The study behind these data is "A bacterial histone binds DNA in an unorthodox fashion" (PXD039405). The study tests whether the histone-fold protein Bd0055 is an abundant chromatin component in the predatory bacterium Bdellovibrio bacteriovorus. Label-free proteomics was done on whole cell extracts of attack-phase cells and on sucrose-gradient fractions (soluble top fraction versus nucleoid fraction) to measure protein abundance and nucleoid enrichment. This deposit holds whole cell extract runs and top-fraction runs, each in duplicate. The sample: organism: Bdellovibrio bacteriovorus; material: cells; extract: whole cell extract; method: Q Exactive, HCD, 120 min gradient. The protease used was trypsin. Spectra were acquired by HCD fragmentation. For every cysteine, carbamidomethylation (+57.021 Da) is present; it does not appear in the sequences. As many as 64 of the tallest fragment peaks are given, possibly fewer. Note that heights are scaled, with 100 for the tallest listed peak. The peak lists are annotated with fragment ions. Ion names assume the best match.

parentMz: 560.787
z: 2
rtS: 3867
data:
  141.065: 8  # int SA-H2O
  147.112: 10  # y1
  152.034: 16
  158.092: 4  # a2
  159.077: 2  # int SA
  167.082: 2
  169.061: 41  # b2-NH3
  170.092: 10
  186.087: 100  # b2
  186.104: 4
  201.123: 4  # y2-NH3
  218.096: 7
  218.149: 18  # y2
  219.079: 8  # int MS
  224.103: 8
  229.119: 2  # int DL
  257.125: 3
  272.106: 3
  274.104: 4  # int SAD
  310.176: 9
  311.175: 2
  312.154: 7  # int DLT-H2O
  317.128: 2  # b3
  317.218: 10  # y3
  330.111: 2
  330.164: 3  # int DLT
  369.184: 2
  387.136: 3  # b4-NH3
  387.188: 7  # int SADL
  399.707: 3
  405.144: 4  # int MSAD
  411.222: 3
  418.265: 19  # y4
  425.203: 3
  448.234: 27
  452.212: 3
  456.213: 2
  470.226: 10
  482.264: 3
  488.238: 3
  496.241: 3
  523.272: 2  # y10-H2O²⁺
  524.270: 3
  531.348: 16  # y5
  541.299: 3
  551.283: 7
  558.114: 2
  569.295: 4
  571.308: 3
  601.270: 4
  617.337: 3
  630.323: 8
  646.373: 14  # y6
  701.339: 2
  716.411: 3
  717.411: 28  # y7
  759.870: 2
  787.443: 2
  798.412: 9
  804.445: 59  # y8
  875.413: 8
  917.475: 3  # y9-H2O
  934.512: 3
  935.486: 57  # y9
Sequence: GQMSADLTVAK
Match confidence: high, 99%
Mods: none | Chemical formula: C46H81N13O17S | Calculated mass: 1119.5594 Da | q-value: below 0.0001 | Source protein: Uncharacterized protein (Bd2533, Q6MK77) | Location: 137-147